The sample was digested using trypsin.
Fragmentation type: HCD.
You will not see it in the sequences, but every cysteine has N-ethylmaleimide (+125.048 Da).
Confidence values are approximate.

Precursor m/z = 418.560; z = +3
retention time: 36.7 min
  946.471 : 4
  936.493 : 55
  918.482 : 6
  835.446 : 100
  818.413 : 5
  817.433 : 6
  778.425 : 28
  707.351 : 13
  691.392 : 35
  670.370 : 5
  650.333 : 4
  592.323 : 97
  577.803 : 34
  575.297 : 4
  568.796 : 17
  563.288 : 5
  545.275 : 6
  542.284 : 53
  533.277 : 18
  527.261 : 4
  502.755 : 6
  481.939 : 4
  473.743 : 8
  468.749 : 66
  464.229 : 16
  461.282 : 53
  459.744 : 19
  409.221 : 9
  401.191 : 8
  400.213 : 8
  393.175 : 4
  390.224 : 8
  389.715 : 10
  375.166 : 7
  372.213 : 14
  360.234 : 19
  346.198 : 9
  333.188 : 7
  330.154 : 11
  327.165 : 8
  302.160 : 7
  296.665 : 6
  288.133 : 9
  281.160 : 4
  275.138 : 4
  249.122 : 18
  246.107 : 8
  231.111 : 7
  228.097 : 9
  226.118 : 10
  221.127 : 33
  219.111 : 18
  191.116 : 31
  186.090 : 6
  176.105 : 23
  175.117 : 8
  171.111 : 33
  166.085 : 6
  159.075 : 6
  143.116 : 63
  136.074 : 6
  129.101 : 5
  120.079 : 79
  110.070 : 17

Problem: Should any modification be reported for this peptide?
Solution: No modification to report.

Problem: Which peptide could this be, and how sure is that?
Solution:
1. VAFTGSVMTGRK: almost certain

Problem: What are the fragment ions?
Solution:
120.079: imm F
129.101: y1-H2O
143.116: a2
159.075: internal TG
171.111: b2
191.116: internal AF-CO
219.111: internal AF
221.127: internal FT-CO
228.097: internal TGS-H2O
231.111: internal FT-H2O
246.107: internal TGS
249.122: internal FT
296.665: y5(2+)
346.198: y6(2+)
360.234: y3
375.166: internal GSVM
389.715: y7(2+)
393.175: internal FTGS
409.221: y8-H2O(2+)
459.744: y9-H2O(2+)
461.282: y4
468.749: y9(2+)
533.277: y10-H2O(2+)
542.284: y10(2+)
545.275: b6-H2O
568.796: y11-H2O(2+)
575.297: y5-NH3
577.803: y11(2+)
592.323: y5
691.392: y6
778.425: y7
817.433: y8-H2O
818.413: y8-NH3
835.446: y8
918.482: y9-H2O
936.493: y9

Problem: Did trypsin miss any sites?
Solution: 1, located after R11.

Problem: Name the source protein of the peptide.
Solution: Aldehyde dehydrogenase, mitochondrial (Rt10032_c04g1795, A0A511KBM3, Rhodotorula toruloides), residues 634 to 645; number of other genes with the same peptide: 2.

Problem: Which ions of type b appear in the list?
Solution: b2.